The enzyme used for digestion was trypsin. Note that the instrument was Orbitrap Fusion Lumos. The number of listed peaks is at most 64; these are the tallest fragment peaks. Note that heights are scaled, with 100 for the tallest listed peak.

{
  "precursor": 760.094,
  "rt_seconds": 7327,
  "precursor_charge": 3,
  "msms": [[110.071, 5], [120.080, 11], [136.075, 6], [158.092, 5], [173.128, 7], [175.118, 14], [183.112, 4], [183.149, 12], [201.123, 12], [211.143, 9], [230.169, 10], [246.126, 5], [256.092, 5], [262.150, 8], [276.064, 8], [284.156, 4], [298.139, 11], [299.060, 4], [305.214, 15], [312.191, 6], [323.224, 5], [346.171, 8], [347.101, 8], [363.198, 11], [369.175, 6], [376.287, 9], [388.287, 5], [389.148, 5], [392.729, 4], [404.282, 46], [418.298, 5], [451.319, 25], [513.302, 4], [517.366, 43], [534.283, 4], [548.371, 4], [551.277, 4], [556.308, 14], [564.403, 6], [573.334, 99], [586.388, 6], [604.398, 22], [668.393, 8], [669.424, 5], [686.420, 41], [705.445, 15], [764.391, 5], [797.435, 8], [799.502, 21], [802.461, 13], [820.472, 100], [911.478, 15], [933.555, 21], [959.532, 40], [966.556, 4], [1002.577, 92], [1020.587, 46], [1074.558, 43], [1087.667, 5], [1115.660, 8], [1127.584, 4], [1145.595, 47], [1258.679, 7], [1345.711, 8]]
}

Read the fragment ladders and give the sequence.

Charge 3+ and m/z 760.094 put the neutral mass of the precursor at 2277.260 Da.

For the y series, read from the C-terminus and start from water plus a proton (19.018):
y1 175.118: +156.100 = R
y2 262.150: +87.032 = S
y3 363.198: +101.048 = T
y5 573.334: +210.136 = a gap that could be L/I + P
y6 686.420: +113.086 = L/I
y7 799.502: +113.082 = L/I
y8 959.532: +160.030 = C(+57.02)
y9 1074.558: +115.026 = D
y10 1145.595: +71.037 = A
y11 1258.679: +113.084 = L/I
y12 1345.711: +87.032 = S
From the final y ion to the full peptide (MH+): 932.56 = unidentified residues

From a start of one proton (1.007), the b ions read from the N-terminal end:
b1 404.282: +403.275 = V with the terminal +304.21
b2 517.366: +113.084 = L/I
b3 604.398: +87.032 = S
b4 705.445: +101.047 = T
b5 820.472: +115.027 = D
b6 933.555: +113.083 = L/I
b7 1020.587: +87.032 = S

The steps fix (tmtpro)-VLSTDLSLADC(cam)LL[gap 210.136]TSR, where a mass stands for residues that they leave open. L = Leu or Ile.

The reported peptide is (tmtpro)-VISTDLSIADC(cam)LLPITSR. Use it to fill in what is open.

210.136 = PI (calculated 210.137)
Whole peptide: calculated 2277.257 Da, measured 2277.260.

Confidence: 99%
Fragment ions:
- y1-17, 158.092
- int(IS-28), 173.128
- y1, 175.118
- int(IS-18), 183.112
- int(LP-28), 183.149
- int(IS), 201.123
- int(LP), 211.143
- y2, 262.150
- int(DC(cam)), 276.064
- cleaved tag, 305.214
- int(PIT), 312.191
- y3-17, 346.171
- int(ADC(cam)), 347.101
- y3, 363.198
- a1, 376.287
- int(DC(cam)L), 389.148
- b1, 404.282
- b2, 517.366
- y5-17, 556.308
- y5, 573.334
- b3-18, 586.388
- b3, 604.398
- y6, 686.420
- b4, 705.445
- y7, 799.502
- b5-18, 802.461
- b5, 820.472
- b6, 933.555
- y8, 959.532
- b7-18, 1002.577
- b7, 1020.587
- y9, 1074.558
- b8-18, 1115.660
- y10-18, 1127.584
- y10, 1145.595
- y11, 1258.679
- y12, 1345.711